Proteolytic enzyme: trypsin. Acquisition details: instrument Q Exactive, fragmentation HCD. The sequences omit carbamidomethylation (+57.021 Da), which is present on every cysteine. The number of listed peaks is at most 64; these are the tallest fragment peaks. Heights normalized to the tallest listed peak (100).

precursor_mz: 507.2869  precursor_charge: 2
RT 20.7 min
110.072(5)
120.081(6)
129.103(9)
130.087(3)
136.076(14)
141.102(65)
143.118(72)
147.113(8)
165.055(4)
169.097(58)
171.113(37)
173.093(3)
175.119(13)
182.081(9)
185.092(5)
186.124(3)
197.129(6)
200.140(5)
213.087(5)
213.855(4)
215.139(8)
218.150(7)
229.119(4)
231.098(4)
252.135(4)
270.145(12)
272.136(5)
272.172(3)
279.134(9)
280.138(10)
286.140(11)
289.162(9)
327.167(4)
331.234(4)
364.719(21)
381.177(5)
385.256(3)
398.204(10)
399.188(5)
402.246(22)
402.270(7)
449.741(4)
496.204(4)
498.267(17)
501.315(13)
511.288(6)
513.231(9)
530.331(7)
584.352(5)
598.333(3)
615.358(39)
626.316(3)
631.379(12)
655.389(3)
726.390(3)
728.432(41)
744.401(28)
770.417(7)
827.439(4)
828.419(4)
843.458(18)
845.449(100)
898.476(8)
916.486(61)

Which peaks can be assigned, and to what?
a2+ (143.118), y7+ (728.432), b2+ (171.113), y7++ (364.719), y8+ (843.458), y6+ (631.379), b3+ (286.140), internal PTQA (398.204), y1-H2O+ (129.103), y1+ (147.113), y4+ (402.270), y2+ (218.150), y5+ (530.331), internal PTQAI (511.288), y2-H2O+ (200.140), internal PTQ (327.167), y3+ (331.234), y1-NH3+ (130.087)

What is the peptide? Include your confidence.
- GLN(+0.98)PTQAIAK, 0.99

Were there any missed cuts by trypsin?
There are none.

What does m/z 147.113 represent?
The signal at m/z 147.113 corresponds to y1+, namely the last residue (K), charge 1+.

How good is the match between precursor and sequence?
The m/z should be 507.2849 in theory, so the error is +3.9 ppm.